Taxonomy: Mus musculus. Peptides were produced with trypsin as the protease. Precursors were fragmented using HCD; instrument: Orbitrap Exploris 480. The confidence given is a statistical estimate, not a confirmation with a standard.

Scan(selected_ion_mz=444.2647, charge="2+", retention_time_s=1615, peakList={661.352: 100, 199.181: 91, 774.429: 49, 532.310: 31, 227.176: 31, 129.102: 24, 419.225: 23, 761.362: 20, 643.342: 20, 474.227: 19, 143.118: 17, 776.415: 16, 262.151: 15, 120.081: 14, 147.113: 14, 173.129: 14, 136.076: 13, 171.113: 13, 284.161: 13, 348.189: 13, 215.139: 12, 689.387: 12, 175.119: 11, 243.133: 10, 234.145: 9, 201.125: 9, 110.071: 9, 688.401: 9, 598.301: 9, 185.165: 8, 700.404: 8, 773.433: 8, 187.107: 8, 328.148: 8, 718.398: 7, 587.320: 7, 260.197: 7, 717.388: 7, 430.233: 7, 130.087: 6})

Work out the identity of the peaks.
mz,ion
129.10,y1-H2O
130.09,y1-NH3
147.11,y1
199.18,a2
215.14,internal-LE-CO
227.18,b2
234.15,y2
243.13,internal-LE
348.19,y3
419.23,y4
532.31,y5
643.34,y6-H2O
661.35,y6

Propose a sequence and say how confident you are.
LLEIANSK
Estimated probability: 99%